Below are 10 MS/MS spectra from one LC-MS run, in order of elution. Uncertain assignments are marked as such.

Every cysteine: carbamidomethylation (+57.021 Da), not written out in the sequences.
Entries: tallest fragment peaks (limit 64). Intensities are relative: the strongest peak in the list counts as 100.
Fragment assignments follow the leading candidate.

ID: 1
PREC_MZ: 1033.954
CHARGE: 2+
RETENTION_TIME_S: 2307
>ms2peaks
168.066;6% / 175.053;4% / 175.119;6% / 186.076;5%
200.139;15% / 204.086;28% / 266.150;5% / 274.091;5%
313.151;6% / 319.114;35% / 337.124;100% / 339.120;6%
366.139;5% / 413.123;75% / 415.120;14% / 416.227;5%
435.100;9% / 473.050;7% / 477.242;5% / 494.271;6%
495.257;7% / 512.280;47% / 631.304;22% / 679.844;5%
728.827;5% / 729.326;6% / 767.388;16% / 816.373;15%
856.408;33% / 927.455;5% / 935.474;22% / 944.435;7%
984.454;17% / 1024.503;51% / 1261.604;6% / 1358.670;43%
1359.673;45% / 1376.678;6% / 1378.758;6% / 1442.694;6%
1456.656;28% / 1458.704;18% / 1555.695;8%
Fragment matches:
175.119: y1
200.139: b2
266.150: internal PPA
512.280: b5-H3PO4
631.304: y5
679.844: y13-H3PO4^2
728.827: y13^2
729.326: y13^2+i
856.408: y7
927.455: y8
1024.503: y9
1358.670: y13-H3PO4
1359.673: y13-H3PO4+i
1456.656: y13
Ranked matches:
1. AKTQT[+79.9663]PPAS[+79.9663]PAPQPTEER as its M+1 isotope	tentative, 60%
2. AKT[+79.9663]QTPPAS[+79.9663]PAPQPTEER as its M+1 isotope	speculative, 30%
Localization is not certain.

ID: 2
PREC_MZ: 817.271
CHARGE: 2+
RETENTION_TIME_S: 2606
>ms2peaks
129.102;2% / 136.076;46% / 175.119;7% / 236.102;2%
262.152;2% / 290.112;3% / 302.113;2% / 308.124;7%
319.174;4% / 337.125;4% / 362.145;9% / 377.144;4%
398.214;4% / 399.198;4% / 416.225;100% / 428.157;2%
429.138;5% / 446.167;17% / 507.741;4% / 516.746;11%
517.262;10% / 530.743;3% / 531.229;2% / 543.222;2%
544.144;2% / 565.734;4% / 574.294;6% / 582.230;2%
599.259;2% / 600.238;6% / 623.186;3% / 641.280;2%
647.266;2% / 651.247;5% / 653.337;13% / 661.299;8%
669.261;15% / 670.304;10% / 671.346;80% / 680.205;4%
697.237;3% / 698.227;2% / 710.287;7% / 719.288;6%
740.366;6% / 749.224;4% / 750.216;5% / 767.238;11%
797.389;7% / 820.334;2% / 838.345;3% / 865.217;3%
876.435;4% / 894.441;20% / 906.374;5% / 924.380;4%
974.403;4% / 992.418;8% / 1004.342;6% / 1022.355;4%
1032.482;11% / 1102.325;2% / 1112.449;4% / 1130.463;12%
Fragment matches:
136.076: immonium Y
175.119: y1
262.152: y2
290.112: b3-H2O
308.124: b3
319.174: y3
377.144: b4-H3PO4
398.214: y4-H2O
399.198: y4-NH3
416.225: y4
531.229: y11-H3PO4^2
544.144: b5-H3PO4
574.294: y6
653.337: y7-H2O
671.346: y7
740.366: y8-H3PO4
797.389: y9-H3PO4
820.334: y8-H2O
838.345: y8
865.217: b8-H3PO4
894.441: y10-H3PO4
974.403: y10-H2O
992.418: y10
Ranked matches:
1. SGYS[+79.9663]S[+79.9663]PGS[+79.9663]PGTPGSR	good, 95%

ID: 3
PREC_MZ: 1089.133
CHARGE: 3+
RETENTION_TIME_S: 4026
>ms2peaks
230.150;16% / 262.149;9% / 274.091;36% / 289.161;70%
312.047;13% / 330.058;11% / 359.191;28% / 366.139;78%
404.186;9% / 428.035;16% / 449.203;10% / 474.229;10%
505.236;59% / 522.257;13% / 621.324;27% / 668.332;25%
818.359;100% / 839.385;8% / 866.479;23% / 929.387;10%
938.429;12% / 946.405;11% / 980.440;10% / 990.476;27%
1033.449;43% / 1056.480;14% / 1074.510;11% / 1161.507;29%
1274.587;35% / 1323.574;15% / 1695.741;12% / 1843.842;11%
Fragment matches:
230.150: b2
289.161: y3
359.191: b3
404.186: y4
505.236: y5
522.257: b4
621.324: b5
818.359: y8
929.387: y9-NH3
946.405: y9
980.440: y18-H3PO4^2
1033.449: y10
1161.507: y11
1274.587: y12
Ranked matches:
1. TKEYVSNDAAQS[+79.9663]DDEEKLQSQPTDTDGGR as its M+1 isotope	tentative, 55%
2. TKEYVS[+79.9663]NDAAQSDDEEKLQSQPTDTDGGR as its M+1 isotope	speculative, 30%
Localization is not certain.

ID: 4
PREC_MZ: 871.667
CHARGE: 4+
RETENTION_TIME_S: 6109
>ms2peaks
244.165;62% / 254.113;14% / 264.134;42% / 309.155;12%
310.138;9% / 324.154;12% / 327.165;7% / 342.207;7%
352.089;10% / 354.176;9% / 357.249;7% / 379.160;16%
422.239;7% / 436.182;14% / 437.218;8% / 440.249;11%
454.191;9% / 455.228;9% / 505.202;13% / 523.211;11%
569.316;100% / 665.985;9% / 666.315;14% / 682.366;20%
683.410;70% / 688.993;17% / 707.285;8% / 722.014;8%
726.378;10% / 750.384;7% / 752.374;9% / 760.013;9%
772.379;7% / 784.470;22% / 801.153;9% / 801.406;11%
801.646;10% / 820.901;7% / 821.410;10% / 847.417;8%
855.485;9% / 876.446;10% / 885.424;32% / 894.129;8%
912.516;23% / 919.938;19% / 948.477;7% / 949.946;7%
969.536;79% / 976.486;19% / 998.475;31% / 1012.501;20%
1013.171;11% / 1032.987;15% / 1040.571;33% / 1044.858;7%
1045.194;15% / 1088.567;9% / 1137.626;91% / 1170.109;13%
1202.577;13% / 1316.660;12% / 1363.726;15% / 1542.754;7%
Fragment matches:
244.165: y2
254.113: b3-H3PO4
310.138: internal PPD
324.154: internal PEP
327.165: internal SPAA
342.207: y7^2
352.089: b3
354.176: internal PAGGA
357.249: y3
440.249: internal PGATL
454.191: internal PPDGS
455.228: internal PAGGAT
569.316: y13^2
682.366: y15^2
683.410: y7
821.410: b17-H3PO4^2
855.485: y9
912.516: y10
969.536: y11
1012.501: y31^3
1040.571: y12
1044.858: y32^3
1045.194: y32^3+i
1137.626: y13
1170.109: y23^2
1363.726: y15
1542.754: b16-H3PO4
Ranked matches:
1. S[+79.9663]PSPPDGSPAATPEIRVN[+0.9840]HEPEPAGGATPGATLPK	tentative, 60%
2. S[+79.9663]PSPPDGSPAATPEIRVNHEPEPAGGATPGATLPK as its M+1 isotope	speculative, 15%
3. SPS[+79.9663]PPDGSPAATPEIRVNHEPEPAGGATPGATLPK as its M+1 isotope	speculative, 10%

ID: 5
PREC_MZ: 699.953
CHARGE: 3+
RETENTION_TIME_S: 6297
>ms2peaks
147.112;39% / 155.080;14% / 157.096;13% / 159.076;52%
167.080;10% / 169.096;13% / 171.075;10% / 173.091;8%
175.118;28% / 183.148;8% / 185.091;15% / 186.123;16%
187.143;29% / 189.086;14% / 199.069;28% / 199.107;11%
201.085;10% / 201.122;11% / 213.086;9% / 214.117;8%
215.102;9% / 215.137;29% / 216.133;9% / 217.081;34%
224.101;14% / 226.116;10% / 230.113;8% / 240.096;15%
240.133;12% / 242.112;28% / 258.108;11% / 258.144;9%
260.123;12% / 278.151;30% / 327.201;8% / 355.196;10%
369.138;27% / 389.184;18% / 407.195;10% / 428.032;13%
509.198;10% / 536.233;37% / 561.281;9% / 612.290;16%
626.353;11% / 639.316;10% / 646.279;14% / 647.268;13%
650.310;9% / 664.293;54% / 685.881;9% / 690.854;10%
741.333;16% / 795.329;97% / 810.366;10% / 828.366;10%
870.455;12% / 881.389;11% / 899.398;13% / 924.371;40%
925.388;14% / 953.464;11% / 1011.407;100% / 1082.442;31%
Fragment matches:
147.112: y1
155.080: internal AT-H2O
159.076: b2
173.091: internal AT
187.143: internal TL-CO
189.086: internal ES-CO
199.069: internal ES-H2O
201.122: internal LS
215.137: internal TL
217.081: internal ES
230.113: internal SAA
240.096: internal QE-H2O
242.112: b3-H2O
258.108: internal QE
260.123: b3
278.151: y2
355.196: b4-H2O
389.184: y3-H2O
407.195: y3
536.233: y4
646.279: y5-H2O
647.268: y5-NH3
664.293: y5
795.329: y6
924.371: y7
1011.407: y8
1082.442: y9
Ranked matches:
1. SATLSS[+79.9663]TESAASEMQEEMK as its M+1 isotope	speculative, 35%
2. SATLS[+79.9663]STESAASEMQEEMK as its M+1 isotope	speculative, 30%
3. SATLSST[+79.9663]ESAASEMQEEMK as its M+1 isotope	speculative, 20%
4. SATLSSTES[+79.9663]AASEMQEEMK as its M+1 isotope	speculative, 5%
Localization is not certain.

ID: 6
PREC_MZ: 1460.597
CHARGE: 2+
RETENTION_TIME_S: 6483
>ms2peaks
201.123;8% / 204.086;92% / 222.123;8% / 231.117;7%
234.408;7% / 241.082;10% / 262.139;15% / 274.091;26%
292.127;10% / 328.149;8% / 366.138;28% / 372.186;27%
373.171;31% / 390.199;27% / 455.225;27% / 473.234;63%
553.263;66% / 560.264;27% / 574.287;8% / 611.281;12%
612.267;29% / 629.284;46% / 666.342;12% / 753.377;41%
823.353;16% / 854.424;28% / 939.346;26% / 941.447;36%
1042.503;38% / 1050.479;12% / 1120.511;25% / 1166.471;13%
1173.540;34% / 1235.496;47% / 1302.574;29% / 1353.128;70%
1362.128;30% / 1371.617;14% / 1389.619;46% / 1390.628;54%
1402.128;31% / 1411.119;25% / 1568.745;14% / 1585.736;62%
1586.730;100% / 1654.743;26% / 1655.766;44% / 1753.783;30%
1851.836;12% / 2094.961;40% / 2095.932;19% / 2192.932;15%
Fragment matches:
201.123: internal SL
262.139: y2
292.127: internal YQ
328.149: b3-NH3
372.186: y3-H2O
373.171: y3-NH3
390.199: y3
455.225: b4-H2O
473.234: b4
553.263: y4
560.264: b5
629.284: b6-H3PO4
666.342: y5
753.377: y6
854.424: y7
939.346: b8
941.447: y8
1042.503: y9
1166.471: b10
1173.540: y10
1235.496: b11-H3PO4
1302.574: y11
1371.617: y12-H2O
1389.619: y12
1390.628: y12+i
1585.736: y14
1586.730: y14+i
1654.743: y15-H3PO4
Ranked matches:
1. SEKQSS[+79.9663]PDQVS[+79.9663]PVSEMTSTSLYQDK as its M+2 isotope	good, 95%

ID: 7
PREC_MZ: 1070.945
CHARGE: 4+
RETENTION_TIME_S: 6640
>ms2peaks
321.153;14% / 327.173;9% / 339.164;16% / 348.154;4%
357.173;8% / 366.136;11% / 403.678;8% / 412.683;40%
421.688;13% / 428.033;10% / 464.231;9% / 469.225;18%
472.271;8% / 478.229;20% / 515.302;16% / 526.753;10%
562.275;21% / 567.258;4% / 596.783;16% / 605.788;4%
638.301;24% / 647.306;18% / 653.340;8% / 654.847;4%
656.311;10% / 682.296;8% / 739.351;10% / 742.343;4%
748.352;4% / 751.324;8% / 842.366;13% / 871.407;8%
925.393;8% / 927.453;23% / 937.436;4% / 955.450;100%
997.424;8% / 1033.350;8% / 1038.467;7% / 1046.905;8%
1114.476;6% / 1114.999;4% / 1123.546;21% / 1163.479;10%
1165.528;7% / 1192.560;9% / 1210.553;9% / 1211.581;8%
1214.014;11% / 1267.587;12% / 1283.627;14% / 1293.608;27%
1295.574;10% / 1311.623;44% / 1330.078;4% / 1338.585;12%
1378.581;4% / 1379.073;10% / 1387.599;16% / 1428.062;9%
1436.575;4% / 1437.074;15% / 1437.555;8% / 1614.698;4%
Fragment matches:
348.154: internal PSY
357.173: internal PAST
412.683: b8-H2O^2
421.688: b8^2
469.225: b9-H2O^2
478.229: b9^2
515.302: y4
526.753: b10^2
562.275: b11^2
567.258: b5
596.783: b12-H2O^2
605.788: b12^2
647.306: b13-H2O^2
656.311: b13^2
682.296: y5
739.351: b15-H2O^2
748.352: b15^2
751.324: y6-H2O
842.366: b8
871.407: b17-H3PO4^2
927.453: a9
937.436: b9-H2O
955.450: b9
1123.546: b11
1192.560: b12-H2O
1283.627: a13
1293.608: b13-H2O
1311.623: b13
1436.575: y26-H3PO4^2
Ranked matches:
1. SRGEHSSTLPASTPSYT[+79.9663]SGTS[+79.9663]PTSLSSLEEDSDSS[+79.9663]PSRR	speculative, 10%
2. SRGEHSSTLPASTPSYT[+79.9663]SGTSPTSLSSLEEDSDS[+79.9663]S[+79.9663]PSRR	speculative, 10%
3. SRGEHSSTLPASTPSYTS[+79.9663]GTS[+79.9663]PTSLSSLEEDSDSS[+79.9663]PSRR	speculative, 10%
4. SRGEHSSTLPASTPSYTS[+79.9663]GTSPTSLSSLEEDSDS[+79.9663]S[+79.9663]PSRR	speculative, 10%
Localization is not certain.

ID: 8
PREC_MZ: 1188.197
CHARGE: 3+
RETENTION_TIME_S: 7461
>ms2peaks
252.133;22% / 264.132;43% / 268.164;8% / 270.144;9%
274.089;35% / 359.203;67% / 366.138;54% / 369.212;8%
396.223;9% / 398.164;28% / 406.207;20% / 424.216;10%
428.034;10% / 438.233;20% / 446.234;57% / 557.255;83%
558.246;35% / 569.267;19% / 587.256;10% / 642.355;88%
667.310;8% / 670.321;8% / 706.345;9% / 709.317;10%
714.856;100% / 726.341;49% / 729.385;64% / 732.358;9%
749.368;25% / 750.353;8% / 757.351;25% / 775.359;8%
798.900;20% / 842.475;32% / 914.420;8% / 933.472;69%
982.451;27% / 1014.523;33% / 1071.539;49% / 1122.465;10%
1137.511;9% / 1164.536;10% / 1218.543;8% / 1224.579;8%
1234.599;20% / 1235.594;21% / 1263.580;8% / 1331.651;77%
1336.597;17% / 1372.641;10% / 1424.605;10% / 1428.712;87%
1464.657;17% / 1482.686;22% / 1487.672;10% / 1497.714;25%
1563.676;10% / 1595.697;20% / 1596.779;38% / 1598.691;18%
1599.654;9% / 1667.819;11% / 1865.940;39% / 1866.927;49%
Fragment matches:
252.133: internal PTA-H2O
268.164: internal PGL
270.144: internal PTA
359.203: y3
369.212: internal PTAV
398.164: internal PGQD
424.216: b5-H2O
446.234: y4
642.355: y6
706.345: b7
714.856: y14^2
729.385: y7
749.368: y15-H3PO4^2
775.359: b8-H3PO4
798.900: y16-H3PO4^2
842.475: y8
933.472: y19-H3PO4^2
982.451: y19^2
1014.523: y10
1071.539: y11
1234.599: y12
1235.594: y12+i
1331.651: y13
1336.597: y26-NH3^2
1372.641: b14-H3PO4
1428.712: y14
1497.714: y15-H3PO4
1595.697: y15
1596.779: y16-H3PO4
1598.691: b15
1667.819: y17-H3PO4
1865.940: y19-H3PO4
Ranked matches:
1. SSPGLYTS[+79.9663]PGQDSLQPTAVS[+79.9663]PPYGGDISPVSPSR as its M+1 isotope	tentative, 60%
2. SS[+79.9663]PGLYTSPGQDSLQPTAVS[+79.9663]PPYGGDISPVSPSR as its M+1 isotope	speculative, 15%
3. SSPGLYTSPGQDS[+79.9663]LQPTAVS[+79.9663]PPYGGDISPVSPSR as its M+1 isotope	speculative, 10%
4. SSPGLYT[+79.9663]SPGQDSLQPTAVS[+79.9663]PPYGGDISPVSPSR as its M+1 isotope	speculative, 5%
Localization is not certain.

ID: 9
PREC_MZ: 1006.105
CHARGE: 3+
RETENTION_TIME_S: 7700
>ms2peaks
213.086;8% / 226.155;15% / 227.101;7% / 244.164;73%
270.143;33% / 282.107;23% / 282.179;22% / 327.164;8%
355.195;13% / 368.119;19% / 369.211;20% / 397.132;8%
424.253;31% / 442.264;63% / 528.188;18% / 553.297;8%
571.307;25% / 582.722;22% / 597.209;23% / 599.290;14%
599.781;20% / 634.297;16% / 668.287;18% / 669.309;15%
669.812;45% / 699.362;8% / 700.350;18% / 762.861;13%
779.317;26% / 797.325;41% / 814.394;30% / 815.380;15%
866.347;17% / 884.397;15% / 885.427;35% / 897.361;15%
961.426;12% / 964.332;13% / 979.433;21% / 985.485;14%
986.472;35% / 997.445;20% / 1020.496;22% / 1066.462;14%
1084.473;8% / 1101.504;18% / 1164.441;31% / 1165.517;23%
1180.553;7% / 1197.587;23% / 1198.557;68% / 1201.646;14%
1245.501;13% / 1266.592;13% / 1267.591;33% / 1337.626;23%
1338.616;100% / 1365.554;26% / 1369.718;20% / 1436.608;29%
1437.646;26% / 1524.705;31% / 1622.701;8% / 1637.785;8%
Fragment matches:
213.086: internal PD
226.155: y2-H2O
227.101: internal EP
244.164: y2
270.143: b3-H3PO4
355.195: internal VASP
368.119: b3
424.253: y4-H2O
442.264: y4
528.188: internal PDDAE
553.297: y5-H2O
571.307: y5
599.781: y11^2
634.297: y12-H2O^2
668.287: b7-H3PO4
669.812: y13-H2O^2
699.362: y6
762.861: y15-H3PO4^2
797.325: b8-H3PO4
814.394: y7
885.427: y8
961.426: y18^2
964.332: b9-H2O
986.472: y9
997.445: b10-H3PO4
1084.473: b11-H3PO4
1101.504: y10
1164.441: b11-H2O
1180.553: y11-H2O
1198.557: y11
1267.591: y12-H2O
1338.616: y13-H2O
1524.705: y15-H3PO4
1622.701: y15
1637.785: y16-H3PO4
Ranked matches:
1. S[+79.9663]LSPDDAESLSVLS[+79.9663]VASPDTAN[+0.9840]QEPTPK	fair, 80%
2. S[+79.9663]LSPDDAESLSVLS[+79.9663]VASPDTANQ[+0.9840]EPTPK	speculative, 10%

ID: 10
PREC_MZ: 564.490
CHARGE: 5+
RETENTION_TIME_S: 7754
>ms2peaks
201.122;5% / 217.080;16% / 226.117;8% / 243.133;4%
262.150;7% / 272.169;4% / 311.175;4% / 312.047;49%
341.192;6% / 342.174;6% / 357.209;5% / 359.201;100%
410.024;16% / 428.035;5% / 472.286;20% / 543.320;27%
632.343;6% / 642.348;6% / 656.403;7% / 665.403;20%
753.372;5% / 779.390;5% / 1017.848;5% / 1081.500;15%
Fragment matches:
217.080: b2
226.117: internal PQ
243.133: internal LE
262.150: y2
341.192: y3-H2O
342.174: y3-NH3
359.201: y3
472.286: y4
543.320: y5
656.403: y6
1081.500: b20^2
Ranked matches:
1. TDTGTESKPQGVIRS[+79.9663]PQGLELALPSR as its M+1 isotope	tentative, 40%
2. TDTGTES[+79.9663]KPQGVIRSPQGLELALPSR as its M+1 isotope	speculative, 10%
3. TDT[+79.9663]GTESKPQGVIRSPQGLELALPSR as its M+1 isotope	speculative, 5%
4. TDTGT[+79.9663]ESKPQGVIRSPQGLELALPSR as its M+1 isotope	speculative, 5%
Localization is not certain.

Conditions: The study's record names Macaca mulatta and Rattus norvegicus. Recorded for this sample: material: dorsolateral prefrontal cortex; time: 15.5 years of age; age group: young; extract: heat-stable fraction, TiO2 phosphopeptide enrichment. Digestion: trypsin. The mass spectrometer was Q Exactive.